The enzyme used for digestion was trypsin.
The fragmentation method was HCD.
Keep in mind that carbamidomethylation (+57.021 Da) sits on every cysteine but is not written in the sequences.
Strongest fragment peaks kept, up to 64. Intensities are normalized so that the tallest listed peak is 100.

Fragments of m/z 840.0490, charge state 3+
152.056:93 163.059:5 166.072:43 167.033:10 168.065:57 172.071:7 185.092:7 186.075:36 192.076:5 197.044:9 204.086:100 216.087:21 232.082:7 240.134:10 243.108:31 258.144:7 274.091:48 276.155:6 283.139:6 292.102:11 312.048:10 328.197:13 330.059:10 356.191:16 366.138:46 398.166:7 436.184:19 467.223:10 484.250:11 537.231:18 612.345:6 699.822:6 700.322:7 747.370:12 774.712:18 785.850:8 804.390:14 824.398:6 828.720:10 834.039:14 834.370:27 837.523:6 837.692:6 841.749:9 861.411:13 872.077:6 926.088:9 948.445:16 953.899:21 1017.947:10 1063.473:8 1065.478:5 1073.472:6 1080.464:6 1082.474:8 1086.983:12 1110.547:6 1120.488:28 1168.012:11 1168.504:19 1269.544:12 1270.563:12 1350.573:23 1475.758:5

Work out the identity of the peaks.
y2 +EK at 276.155; y3 +C at 436.184; y4 +T at 537.231; y6 +PL at 747.370; y7 +G at 804.390; y8 +G at 861.411; y9 +S at 948.445; y10 +D at 1063.473; y11 +G at 1120.488; y18(2+) at 953.899; y19(2+) +K at 1017.947; b3 +AGN at 243.108; b4 +L at 356.191; b5 +Q at 484.250; b6 +K at 612.345; b11 at 1110.547; b13(2+) +CQ at 699.822; b15(2+) +GD at 785.850; y2-H2O at 258.144; y20-NH3(2+) at 1073.472; b5-NH3 at 467.223; a4 at 328.197; p-H2O(3+) at 834.039; p-NH3(3+) at 834.370; int. PGQ at 283.139; int. PGQD at 398.166; b13(2+) M+1 at 700.322

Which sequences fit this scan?
1) AGNLQKPGQDTCQGDSGGPLTCEK (very strong, 99%)

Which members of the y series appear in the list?
y2, y3, y4, y6, y7, y8, y9, y10, y11, y18 and y19.

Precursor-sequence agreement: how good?
The error is +1.1 ppm relative to the theoretical m/z of 840.0481.

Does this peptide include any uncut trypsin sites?
There are none.